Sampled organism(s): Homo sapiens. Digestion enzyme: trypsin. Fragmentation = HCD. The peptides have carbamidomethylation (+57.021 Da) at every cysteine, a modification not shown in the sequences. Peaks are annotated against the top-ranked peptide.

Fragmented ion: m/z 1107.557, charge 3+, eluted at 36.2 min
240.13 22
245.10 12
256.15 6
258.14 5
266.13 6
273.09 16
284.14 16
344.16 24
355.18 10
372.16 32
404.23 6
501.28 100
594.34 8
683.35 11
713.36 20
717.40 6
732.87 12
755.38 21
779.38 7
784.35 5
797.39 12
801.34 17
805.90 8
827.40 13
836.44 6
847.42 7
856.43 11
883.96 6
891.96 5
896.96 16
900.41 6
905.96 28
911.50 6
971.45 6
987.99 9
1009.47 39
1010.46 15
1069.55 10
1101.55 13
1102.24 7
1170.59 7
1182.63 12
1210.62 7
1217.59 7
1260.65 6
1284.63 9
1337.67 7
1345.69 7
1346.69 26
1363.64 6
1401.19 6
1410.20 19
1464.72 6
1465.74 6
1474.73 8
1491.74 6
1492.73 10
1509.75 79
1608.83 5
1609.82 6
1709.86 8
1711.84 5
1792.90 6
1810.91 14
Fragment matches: {"y3 +WAK": 404.23, "y4 +P": 501.28, "y6 +PD": 713.36, "y7 +N": 827.40, "y10 +GGK": 1069.55, "y11 +T": 1170.59, "y12 +N": 1284.63, "y14 +PQ": 1509.75, "y14(2+)": 755.38, "y15 +V": 1608.83, "y16 +T": 1709.86, "y18(2+) +HQ": 987.99, "y22(2+)": 1210.62, "y14-18": 1491.74, "y14-17": 1492.73, "y25-17(2+)": 1337.67, "b3-18": 355.18, "EK-18 internal": 240.13, "PW-28 internal": 256.15, "EK internal": 258.14, "HQ internal": 266.13, "PW internal": 284.14}
Match: CLVEKGDVAFVKHQTVPQNTGGKNPDPWAK
Estimated probability: 90%
Mods: only the fixed ones
Protein: Serotransferrin (TF, P02787)
Observed mass: 3319.649 Da